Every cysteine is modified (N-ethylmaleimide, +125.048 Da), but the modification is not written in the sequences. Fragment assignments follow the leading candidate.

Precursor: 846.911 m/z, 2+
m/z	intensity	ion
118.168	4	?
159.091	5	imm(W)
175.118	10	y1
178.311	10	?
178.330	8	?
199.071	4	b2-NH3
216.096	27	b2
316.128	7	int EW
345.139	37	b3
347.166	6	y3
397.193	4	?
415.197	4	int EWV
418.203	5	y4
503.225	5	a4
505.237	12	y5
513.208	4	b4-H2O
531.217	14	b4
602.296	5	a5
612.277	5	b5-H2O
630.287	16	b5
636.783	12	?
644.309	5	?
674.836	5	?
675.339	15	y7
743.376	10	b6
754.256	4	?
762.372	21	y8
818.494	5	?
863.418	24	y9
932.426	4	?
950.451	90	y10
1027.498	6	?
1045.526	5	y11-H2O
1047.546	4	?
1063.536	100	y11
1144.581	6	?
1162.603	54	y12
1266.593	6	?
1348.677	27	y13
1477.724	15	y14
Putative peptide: SQEWVLSTSGLSAGDR (near certain)
Modifications: none; Chemical formula: C71H113N21O27; Matched intensity: 86%; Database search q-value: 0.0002; Precursor neutral mass: 1691.807 Da

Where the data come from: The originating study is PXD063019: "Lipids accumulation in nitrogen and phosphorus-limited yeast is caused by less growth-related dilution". Species in the dataset: Yarrowia lipolytica and Rhodotorula toruloides. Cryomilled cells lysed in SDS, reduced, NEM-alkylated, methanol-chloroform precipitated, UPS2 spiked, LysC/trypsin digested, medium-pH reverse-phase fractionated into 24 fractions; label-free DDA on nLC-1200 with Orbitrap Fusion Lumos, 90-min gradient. Sample details: strain: IFO0880; material: cells; method: label-free data-dependent acquisition, Orbitrap Fusion Lumos. Enzyme used for proteolysis: trypsin. The spectra were recorded with HCD fragmentation.